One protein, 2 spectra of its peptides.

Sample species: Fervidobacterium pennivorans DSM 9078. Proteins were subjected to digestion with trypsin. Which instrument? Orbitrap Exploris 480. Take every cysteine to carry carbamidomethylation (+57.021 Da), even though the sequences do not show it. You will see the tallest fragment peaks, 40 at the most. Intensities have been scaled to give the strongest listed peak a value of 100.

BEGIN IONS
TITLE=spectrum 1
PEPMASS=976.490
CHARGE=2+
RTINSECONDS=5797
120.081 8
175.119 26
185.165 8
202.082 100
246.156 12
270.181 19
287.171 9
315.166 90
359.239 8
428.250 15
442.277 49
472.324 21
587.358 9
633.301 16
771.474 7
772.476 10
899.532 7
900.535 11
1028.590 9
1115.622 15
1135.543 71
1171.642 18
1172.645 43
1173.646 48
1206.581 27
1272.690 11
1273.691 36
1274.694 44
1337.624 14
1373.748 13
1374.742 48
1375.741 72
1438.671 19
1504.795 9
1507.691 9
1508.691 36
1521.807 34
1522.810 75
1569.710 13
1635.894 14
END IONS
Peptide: IVGLMTMAPYIEPEMTR (almost certain, 99%)
Fragment ions: y1 +R at 175.119, y5 at 633.301, y9 at 1135.543, y10 +A at 1206.581, y11 +M at 1337.624, y12 +T at 1438.671, y13 +M at 1569.710, b3 +IVG at 270.181, a2 at 185.165

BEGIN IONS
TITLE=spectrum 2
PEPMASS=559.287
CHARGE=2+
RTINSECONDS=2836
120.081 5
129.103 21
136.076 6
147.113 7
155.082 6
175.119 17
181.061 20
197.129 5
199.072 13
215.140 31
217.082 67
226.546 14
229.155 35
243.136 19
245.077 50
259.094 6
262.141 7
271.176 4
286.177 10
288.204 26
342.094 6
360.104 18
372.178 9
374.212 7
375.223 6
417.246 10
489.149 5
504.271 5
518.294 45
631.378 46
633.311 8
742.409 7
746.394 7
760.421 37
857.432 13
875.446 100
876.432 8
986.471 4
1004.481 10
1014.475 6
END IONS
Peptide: LEELEEIDK (almost certain, 99%)
Fragment ions: y1 +K at 147.113, y2 +D at 262.141, y3 +I at 375.223, y4 +E at 504.271, y5 +E at 633.311, y6 +L at 746.394, y7 +E at 875.446, y8 +E at 1004.481, b2 +LE at 243.136, b3 +E at 372.178, y1-H2O at 129.103, y7-H2O at 857.432, y8-H2O at 986.471, a2 at 215.140

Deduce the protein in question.
Pyridoxal phosphate homeostasis protein (Ferpe_0394, H9UAJ1).

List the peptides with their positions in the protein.
LEELEEIDK (106-114), IVGLMTMAPYIEPEMTR (160-176).

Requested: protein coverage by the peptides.
26 of its 232 residues (11%).